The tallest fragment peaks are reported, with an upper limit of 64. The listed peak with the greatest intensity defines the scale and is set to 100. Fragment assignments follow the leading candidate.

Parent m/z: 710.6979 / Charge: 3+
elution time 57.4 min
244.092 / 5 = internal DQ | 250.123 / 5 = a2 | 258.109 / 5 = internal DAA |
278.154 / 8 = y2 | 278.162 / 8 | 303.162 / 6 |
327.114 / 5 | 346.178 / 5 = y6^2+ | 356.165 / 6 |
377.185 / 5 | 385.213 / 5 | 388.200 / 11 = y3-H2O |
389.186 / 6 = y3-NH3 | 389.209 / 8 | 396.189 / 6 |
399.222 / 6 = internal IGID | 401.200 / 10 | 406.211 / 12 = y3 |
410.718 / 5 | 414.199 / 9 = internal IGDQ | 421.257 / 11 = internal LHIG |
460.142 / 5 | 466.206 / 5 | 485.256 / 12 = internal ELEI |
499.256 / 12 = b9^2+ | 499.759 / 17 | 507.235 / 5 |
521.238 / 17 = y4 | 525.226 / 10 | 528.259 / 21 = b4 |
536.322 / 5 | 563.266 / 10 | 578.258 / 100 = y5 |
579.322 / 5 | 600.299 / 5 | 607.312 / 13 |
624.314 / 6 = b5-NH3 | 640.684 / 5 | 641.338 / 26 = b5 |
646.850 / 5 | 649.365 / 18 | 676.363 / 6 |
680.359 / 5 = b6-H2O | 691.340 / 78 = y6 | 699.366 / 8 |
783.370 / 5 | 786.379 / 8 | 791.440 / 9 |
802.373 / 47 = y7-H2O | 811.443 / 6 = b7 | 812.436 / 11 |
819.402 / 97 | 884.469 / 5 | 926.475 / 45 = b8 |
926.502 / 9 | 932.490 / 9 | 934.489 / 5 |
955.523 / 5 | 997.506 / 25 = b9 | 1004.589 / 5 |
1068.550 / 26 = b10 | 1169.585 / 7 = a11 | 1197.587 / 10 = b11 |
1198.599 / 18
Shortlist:
1) NYLHIGIDAAELEIGDQMK: 0.90
Modified residues: none | Formula: C93H148N24O31S | Precursor error: +12.0 ppm | Observed mass: 2129.072 Da | Order taken from the database: N1-H4, G6-I7, L12-E13, M18-K19

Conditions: Washes in PBS with protease inhibitors; SDS lysis, TCEP reduction, chloroacetamide alkylation, S-Trap trypsin digestion; nano-LC on Aurora C18 column, 70-min gradient; timsTOF Pro positive-mode DDA-PASEF. Sample conditions: extract: PBS wash with protease inhibitors. The proteins had been digested by trypsin. MS used: timsTOF Pro.